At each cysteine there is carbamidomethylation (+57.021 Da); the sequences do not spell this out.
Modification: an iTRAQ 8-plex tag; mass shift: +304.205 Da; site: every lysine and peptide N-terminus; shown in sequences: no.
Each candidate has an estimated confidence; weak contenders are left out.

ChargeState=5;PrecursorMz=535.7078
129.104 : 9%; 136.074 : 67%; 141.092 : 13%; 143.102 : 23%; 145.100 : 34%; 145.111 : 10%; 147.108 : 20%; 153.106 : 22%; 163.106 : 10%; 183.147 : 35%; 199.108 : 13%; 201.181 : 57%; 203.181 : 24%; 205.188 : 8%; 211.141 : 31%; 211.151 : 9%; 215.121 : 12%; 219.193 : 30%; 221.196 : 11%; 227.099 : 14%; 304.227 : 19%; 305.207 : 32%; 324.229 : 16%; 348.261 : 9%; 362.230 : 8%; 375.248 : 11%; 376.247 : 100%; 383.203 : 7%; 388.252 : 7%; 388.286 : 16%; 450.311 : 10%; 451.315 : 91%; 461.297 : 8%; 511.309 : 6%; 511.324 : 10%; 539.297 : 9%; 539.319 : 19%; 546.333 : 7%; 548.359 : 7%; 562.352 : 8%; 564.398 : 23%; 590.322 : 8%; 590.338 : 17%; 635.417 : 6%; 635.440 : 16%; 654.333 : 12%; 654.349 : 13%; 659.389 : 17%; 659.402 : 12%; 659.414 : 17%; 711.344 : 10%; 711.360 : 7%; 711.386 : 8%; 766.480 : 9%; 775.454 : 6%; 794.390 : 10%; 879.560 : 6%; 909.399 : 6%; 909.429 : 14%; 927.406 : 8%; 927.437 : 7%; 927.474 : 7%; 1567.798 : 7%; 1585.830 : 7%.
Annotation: y1 +K 451.315, y2 +I 564.398, y3 +A 635.440, y4 +M 766.480, y5 +L 879.560, b1 +A 376.247, b2 +Y 539.319, b3 +D 654.333, b4 +G 711.360, b6 +TD 927.437, b9 +PEK 1585.830, b5-H2O 794.390, b6-H2O 909.429, b9-H2O 1567.798, a1 348.261, a2 511.324, int PLL 324.229, int PEK 659.402, Imm-Y 136.074
Possible identities:
1. AYDGTDPEKPLLMAIK (99%)
Modified residues: only the fixed ones; Formula: C100[13C]21H200N27[15N]3O34S; Mass error: -5.7 ppm; Explained intensity: 40%; Bond coverage: 11 of 15; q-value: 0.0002

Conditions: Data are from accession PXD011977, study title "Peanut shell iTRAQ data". Source organism: Arachis hypogaea. Experimental condition: run type: fraction series; material: shell; extract: high-pH reversed-phase peptide fraction; itraq channels: mixed treatment conditions. Protease: trypsin. The spectra were recorded on TripleTOF 5600.